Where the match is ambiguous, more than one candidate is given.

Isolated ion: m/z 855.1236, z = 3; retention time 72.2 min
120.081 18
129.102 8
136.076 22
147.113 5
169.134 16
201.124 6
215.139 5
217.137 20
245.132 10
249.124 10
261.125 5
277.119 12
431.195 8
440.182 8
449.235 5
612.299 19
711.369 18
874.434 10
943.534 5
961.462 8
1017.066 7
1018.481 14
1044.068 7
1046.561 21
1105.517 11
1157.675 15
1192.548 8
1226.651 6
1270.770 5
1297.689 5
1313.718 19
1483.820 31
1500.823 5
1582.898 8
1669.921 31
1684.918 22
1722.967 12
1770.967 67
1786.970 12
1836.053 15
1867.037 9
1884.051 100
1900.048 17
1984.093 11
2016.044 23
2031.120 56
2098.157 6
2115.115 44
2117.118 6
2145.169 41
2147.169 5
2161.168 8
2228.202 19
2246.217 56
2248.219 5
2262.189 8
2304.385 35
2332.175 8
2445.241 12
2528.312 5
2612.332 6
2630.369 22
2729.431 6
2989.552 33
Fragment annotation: 1046.561 = y8, 1313.718 = y11, 1483.820 = y13, 1582.898 = y14, 1669.921 = y15, 1770.967 = y16, 1884.051 = y17, 2031.120 = y18, 2145.169 = y19, 2246.217 = y20, 1867.037 = y17-NH3, 2228.202 = y20-H2O, 215.139 = internal LT, 120.081 = immonium F, 136.076 = immonium Y
Candidate sequences:
#1 LGM(ox)TNFLTSVGLPAVPQMVYRPR (confidence 0.90)
Mods: oxidation on M3 | Calculated mass: 2562.3451 Da | Matched intensity: 47% | Bonds covered: 10 of 22 | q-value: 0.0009 | Order taken from the database: L1-M3, G11-L12, P13-V15, P16-R23
Likely co-fragmented peptide: IMADPYVGKLAFFRVYSGVLSSGSYVYNSTK (4+), giving 147.113 = y1, 245.132 = b2, 431.195 = b4, 449.235 = y4, 612.299 = y5, 711.369 = y6, 874.434 = y7, 961.462 = y8, 1018.481 = y9, 1105.517 = y10, 1192.548 = y11, 2016.044 = b18, 2115.115 = b19, 2332.175 = y21, 2445.241 = y22, 2630.369 = y24, 2729.431 = y25, 2989.552 = y27

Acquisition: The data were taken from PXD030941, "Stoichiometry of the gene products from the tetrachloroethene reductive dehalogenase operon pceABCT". For digestion, trypsin was used. Mass spectrometer used: Orbitrap Exploris 480.